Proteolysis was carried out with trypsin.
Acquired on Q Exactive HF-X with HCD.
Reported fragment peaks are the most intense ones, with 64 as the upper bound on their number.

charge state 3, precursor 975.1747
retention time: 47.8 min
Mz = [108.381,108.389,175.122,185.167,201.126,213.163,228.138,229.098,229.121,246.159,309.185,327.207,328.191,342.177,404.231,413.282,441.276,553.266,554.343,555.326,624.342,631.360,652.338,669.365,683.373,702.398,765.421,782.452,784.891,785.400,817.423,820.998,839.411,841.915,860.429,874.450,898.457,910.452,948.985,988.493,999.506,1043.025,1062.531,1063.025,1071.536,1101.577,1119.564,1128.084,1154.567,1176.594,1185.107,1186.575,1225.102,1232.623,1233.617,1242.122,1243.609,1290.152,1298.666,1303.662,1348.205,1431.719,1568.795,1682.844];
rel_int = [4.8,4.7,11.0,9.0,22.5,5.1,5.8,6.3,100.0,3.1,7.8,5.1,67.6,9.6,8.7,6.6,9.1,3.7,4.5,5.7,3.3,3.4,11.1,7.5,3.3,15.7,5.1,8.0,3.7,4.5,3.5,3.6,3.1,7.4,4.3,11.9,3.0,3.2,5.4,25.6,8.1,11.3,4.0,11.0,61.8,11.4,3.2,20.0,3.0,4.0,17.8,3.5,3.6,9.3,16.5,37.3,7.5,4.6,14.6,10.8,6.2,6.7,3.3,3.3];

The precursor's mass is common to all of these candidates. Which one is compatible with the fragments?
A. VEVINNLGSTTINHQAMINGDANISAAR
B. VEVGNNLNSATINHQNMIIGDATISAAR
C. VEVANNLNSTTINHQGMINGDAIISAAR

Option A: VEVINNLGSTTINHQAMINGDANISAAR. For the b and y ions, the match counts are 30 for A, 7 for B and 7 for C.

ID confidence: 99%
Assigned peaks: 175.122 = y1, 185.167 = int VI-CO, 201.126 = a2, 213.163 = int VI, 228.138 = int IN, 229.098 = int NN, 229.121 = b2, 246.159 = y2, 327.207 = int VIN, 328.191 = b3, 404.231 = y4, 413.282 = a4, 441.276 = b4, 555.326 = b5, 631.360 = y6, 652.338 = y13++, 669.365 = b6, 702.398 = y7, 765.421 = b7-NH3, 782.452 = b7, 784.891 = y15++, 817.423 = y8, 841.915 = y16++, 874.450 = y9, 898.457 = y17++, 948.985 = y18++, 988.493 = y10, 999.506 = y19++, 1043.025 = y20++, 1062.531 = y21-H2O++, 1063.025 = y21-NH3++, 1071.536 = y21++, 1101.577 = y11, 1119.564 = y22-NH3++, 1128.084 = y22++, 1176.594 = y23-NH3++, 1185.107 = y23++, 1232.623 = y12, 1233.617 = y24-NH3++, 1242.122 = y24++, 1290.152 = y25-NH3++, 1298.666 = y25++, 1303.662 = y13, 1348.205 = y26++, 1431.719 = y14